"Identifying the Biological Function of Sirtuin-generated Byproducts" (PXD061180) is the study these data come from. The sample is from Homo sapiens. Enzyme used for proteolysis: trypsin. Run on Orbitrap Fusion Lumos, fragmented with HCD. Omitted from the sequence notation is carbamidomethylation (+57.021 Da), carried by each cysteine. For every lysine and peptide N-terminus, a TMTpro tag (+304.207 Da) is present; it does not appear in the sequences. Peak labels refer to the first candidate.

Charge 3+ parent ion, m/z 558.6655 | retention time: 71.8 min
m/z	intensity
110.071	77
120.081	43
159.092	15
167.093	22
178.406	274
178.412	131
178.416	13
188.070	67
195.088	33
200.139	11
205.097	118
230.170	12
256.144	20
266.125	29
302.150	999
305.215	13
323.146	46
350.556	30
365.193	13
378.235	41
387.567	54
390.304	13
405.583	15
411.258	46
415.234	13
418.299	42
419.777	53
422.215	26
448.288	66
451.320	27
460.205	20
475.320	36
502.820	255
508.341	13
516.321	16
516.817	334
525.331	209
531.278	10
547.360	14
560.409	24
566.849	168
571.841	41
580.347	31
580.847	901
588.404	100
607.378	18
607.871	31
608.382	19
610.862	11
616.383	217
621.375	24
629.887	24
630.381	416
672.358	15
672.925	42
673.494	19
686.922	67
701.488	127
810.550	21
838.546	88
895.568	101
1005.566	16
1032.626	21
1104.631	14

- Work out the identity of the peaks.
  Imm-H at 110.071, Imm-W at 159.092, internal HG-CO at 167.093, internal HG at 195.088, y1+ at 205.097, internal HQ at 266.125, y2+ at 302.150, cleaved tag at 305.215, internal GHQ at 323.146, internal HQV at 365.193, a1+ at 390.304, y3+ at 415.234, b1+ at 418.299, b5++ at 419.777, internal GHQV at 422.215, b6++ at 448.288, internal HGHQ at 460.205, b2+ at 475.320, b7++ at 516.817, a3+ at 560.409, b8-H2O++ at 571.841, b8++ at 580.847, b3+ at 588.404, b9-H2O++ at 621.375, b9++ at 630.381, a4+ at 673.494, b10++ at 686.922, b4+ at 701.488, a5+ at 810.550, b5+ at 838.546, b6+ at 895.568, b7+ at 1032.626

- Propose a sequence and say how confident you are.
  IGLIHGHQVIPW (high)

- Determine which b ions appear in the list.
  b1, b2, b3, b4, b5, b6, b7, b8, b9 and b10.

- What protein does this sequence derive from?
  Vacuolar protein sorting-associated protein 29 (VPS29, Q9UBQ0), residues 82 to 93.